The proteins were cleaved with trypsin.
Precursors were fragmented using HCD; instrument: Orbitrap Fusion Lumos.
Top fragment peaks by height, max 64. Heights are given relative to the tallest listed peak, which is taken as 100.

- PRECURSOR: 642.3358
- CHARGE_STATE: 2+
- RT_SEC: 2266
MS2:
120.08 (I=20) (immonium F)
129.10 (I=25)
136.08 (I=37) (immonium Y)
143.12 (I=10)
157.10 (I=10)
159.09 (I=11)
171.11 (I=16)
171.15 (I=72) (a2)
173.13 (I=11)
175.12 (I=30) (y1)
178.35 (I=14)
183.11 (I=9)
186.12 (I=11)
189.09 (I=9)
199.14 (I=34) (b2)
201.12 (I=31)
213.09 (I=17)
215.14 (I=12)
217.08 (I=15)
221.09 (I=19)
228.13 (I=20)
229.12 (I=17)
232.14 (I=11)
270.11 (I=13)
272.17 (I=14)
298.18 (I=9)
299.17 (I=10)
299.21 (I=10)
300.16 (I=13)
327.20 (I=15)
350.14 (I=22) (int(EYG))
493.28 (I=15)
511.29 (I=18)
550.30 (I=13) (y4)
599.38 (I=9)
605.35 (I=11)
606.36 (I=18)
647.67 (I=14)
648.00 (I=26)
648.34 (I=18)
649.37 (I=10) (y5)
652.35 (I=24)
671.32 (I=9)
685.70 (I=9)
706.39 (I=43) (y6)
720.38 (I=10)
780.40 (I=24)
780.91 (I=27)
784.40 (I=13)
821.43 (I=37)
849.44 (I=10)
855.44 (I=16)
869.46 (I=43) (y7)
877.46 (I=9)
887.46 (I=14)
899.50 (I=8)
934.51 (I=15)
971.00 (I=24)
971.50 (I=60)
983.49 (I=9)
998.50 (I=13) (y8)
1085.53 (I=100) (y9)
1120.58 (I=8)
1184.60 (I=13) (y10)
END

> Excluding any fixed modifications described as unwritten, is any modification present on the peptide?
No modifications to list.

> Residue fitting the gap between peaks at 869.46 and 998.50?
Gap 129.04: glutamate (E), residue mass 129.04.

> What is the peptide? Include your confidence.
VVSEYGVEFVR [very strong, 99%]
Probably co-isolated: VGGSGAALFDYAR (2+, m/z 642.32): b2 157.10 | y5 671.32 | y6 784.40 | y7 855.44 | y9 983.49